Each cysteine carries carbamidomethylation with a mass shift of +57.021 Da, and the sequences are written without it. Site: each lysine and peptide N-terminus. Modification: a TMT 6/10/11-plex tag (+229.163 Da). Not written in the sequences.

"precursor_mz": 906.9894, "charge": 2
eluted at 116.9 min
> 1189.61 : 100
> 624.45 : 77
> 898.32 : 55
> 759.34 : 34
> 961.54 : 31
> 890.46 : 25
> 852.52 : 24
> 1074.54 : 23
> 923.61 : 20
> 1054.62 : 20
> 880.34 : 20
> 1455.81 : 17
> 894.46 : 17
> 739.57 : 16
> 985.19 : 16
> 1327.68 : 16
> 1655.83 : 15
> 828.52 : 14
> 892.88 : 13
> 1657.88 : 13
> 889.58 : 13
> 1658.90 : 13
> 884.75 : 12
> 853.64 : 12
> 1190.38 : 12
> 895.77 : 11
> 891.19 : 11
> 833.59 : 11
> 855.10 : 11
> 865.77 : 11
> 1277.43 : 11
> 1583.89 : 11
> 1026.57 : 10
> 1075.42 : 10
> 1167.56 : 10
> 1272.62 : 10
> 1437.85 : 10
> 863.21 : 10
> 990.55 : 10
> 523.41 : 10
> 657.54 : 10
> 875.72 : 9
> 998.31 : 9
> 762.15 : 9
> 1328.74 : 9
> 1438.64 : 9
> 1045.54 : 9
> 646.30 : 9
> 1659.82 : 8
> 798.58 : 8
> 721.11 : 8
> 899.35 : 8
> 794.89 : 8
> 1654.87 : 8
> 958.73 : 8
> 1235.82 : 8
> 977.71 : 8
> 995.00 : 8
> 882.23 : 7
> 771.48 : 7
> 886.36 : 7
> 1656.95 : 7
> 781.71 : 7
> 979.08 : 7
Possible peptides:
1) QQCLMALDTFK	99%
Mods: only the fixed ones
Formula: C74[13C]8H135N17[15N]2O22S2
Calculated mass: 1811.9680 Da
Error: -2.0 ppm
Share of listed intensity explained: 55%
Bonds covered: 9 of 10
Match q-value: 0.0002
Protein match: CCAAT/enhancer-binding protein zeta (CEBPZ, Q03701)
Location: 280-290
Measured neutral mass: 1811.964 Da
Residues whose order the peaks leave open: F10-K11
Peaks accounted for:
523.41,y2
624.45,y3
646.30,b3
739.57,y4
759.34,b4
852.52,y5
853.64,y5 iso1
890.46,b5
898.32,precursor-H2O++
923.61,y6
961.54,b6
1054.62,y7
1074.54,b7
1075.42,b7 iso1
1167.56,y8
1189.61,b8
1272.62,b9-H2O
1327.68,y9
1328.74,y9 iso1
1437.85,b10 or y10-H2O
1455.81,y10

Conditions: Origin (species): Homo sapiens. The protein sample was treated with trypsin for digestion. How were the spectra acquired? On Orbitrap Fusion Lumos, using CID. Expect fragment mass errors of up to 0.5 m/z.